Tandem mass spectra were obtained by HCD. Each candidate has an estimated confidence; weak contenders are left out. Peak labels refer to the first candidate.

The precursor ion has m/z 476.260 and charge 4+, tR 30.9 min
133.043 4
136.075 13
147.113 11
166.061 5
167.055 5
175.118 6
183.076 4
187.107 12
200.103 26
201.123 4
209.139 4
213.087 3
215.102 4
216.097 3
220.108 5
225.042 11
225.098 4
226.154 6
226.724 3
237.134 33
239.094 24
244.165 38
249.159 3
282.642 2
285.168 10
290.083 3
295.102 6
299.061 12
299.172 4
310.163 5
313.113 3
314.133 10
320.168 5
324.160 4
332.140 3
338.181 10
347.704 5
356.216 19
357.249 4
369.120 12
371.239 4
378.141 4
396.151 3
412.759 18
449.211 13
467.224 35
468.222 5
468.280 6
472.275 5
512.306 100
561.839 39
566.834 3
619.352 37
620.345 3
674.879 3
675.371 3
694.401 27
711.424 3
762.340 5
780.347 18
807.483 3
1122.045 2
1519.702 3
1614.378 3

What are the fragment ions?
y1 +R 175.118 | y3 +VP 371.239 | y6 +PSR 711.424 | y6++ 356.216 | y7++ +L 412.759 | y9++ +AQ 512.306 | y10++ +V 561.839 | y11++ +D 619.352 | b2 +VH 237.134 | b3 +T 338.181 | b4 +E 467.224 | b5++ +P 282.642 | b7 +TD 780.347 | y6-NH3 694.401 | y6-NH3++ 347.704 | y7-NH3 807.483 | b3-H2O 320.168 | b4-H2O 449.211 | b6-H2O++ 324.160 | b7-H2O 762.340 | a2 209.139 | int(DV-CO) 187.107 | int(AQ) 200.103 | int(DV) 215.102 | int(VAQ) 299.172 | int(PTD) 314.133

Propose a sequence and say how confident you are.
#1 VHTEPTDVAQLPSRVPR, 99%

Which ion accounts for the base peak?
Peak at m/z 512.306, assigned y9++: the last 9 residues (AQLPSRVPR), charge 2+.

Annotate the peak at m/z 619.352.
The peak at m/z 619.352 is y11++: the last 11 residues (DVAQLPSRVPR), charge 2+.

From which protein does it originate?
Twinfilin-2 (TWF2, Q6IBS0), residues 215 to 231.

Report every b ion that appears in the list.
b2, b3, b4, b5 and b7.